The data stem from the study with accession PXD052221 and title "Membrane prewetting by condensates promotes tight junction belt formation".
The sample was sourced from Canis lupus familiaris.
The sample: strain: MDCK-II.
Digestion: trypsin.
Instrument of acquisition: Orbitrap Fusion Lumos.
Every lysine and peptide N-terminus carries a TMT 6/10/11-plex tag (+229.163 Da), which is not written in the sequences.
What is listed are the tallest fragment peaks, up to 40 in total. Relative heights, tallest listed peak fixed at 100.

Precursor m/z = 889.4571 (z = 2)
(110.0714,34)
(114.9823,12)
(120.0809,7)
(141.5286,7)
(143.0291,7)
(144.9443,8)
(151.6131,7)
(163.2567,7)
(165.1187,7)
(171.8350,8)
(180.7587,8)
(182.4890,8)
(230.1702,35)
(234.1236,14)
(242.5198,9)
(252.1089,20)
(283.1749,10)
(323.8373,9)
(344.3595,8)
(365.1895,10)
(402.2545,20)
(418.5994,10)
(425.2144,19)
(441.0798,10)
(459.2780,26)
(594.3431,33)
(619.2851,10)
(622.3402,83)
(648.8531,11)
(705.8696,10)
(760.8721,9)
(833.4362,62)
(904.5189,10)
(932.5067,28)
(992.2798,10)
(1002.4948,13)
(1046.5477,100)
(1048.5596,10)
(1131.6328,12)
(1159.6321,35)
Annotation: 619.2851 [y5], 402.2545 [b2 +TA], 459.2780 [b3 +G], 622.3402 [b4 +Y], 833.4362 [b6 +PN], 932.5067 [b7 +V], 1046.5477 [b8 +N], 1159.6321 [b9 +I], 648.8531 [b10^2 +H], 705.8696 [b11^2 +N], 594.3431 [a4], 1131.6328 [a9], 252.1089 [int(HN)], 425.2144 [int(PNVN)], 110.0714 [H immonium], 120.0809 [F immonium], 230.1702 [cleaved tag]
Suggested sequence: TAGYPNVNIHNFTT (0.99)
Formula: C77[13C]4H121N20[15N]O24 | Calculated monoisotopic mass: 1776.8998 Da | Intensity explained: 72% | Backbone bonds with an ion: 9 of 13 | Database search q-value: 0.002 | Source protein: Spectrin beta chain (SPTBN1, A0A8C0T149) | Organism: Canis lupus | Observed mass: 1776.900 Da | Termini: one end was not made by the enzyme